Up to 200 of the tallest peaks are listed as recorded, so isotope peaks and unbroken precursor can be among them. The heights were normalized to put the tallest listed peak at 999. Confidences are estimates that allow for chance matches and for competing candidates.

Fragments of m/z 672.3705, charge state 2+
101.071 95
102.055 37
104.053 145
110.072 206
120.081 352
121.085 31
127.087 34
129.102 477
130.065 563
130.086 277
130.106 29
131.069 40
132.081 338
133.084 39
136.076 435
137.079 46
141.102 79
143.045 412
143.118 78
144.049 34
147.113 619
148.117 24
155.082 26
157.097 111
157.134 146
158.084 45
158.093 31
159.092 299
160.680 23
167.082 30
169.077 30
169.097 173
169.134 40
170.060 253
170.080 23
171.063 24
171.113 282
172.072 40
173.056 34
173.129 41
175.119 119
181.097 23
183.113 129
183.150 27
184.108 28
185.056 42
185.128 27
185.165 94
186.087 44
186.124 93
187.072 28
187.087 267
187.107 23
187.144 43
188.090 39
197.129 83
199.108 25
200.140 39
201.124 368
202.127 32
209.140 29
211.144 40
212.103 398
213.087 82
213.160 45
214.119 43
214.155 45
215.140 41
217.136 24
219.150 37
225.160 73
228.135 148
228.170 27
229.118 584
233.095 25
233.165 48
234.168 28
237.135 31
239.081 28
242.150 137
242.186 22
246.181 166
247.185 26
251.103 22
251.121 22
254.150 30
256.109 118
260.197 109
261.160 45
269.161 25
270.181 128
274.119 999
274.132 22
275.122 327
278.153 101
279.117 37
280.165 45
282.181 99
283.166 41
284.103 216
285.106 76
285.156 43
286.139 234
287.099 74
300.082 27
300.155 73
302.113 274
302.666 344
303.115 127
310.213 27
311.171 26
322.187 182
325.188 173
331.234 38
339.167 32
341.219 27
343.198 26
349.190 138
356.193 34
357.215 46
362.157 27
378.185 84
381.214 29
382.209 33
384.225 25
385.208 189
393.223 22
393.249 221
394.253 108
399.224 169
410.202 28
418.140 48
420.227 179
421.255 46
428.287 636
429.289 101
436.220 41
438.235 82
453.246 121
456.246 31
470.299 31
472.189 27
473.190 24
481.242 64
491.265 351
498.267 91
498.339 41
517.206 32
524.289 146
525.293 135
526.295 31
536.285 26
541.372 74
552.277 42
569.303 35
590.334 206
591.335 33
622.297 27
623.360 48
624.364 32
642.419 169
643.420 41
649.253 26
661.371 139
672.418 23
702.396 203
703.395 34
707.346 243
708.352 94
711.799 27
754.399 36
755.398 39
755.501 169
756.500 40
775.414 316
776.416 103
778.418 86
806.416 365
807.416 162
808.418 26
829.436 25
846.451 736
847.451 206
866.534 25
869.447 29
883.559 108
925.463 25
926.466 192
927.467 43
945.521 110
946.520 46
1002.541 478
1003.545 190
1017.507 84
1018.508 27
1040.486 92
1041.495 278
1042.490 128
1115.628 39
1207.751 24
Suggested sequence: LN[+0.9840]LGVANAVAAAMK (confidence 98%)
Modified residues: deamidation on N2
Theoretical neutral mass: 1342.7279 Da
Precursor error: -1.1 ppm
Share of listed intensity explained: 31%
Measured neutral mass: 1342.726 Da
Order not fixed by the main ion series: L1-N2
Assigned peaks:
104.053  M immonium
129.102  y1-H2O+
130.086  y1-NH3+
130.106  y1-H2O+ M+1
147.113  y1+
148.117  y1+ M+1
201.124  a2+
202.127  a2+ M+1
214.119  internal AAA
228.135  internal GVA
229.118  b2+
242.150  internal AVA
270.181  internal LGV
278.153  y2+
285.156  internal VAN
286.139  internal N[+0.9840]LG
341.219  internal LGVA
349.190  y3+
356.193  internal VANA
381.214  b4-H2O+
385.208  internal N[+0.9840]LGV
399.224  b4+
420.227  y4+
491.265  y5+
590.334  y6+
591.335  y6+ M+1
661.371  y7+
775.414  y8+
776.416  y8+ M+1
846.451  y9+
847.451  y9+ M+1
945.521  y10+
946.520  y10+ M+1
1002.541  y11+
1003.545  y11+ M+1
1115.628  y12+

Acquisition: Recorded for this sample: organism: mouse gut metagenome; material: faeces. Peptides were generated by digestion with trypsin. These are HCD spectra acquired on Q Exactive HF.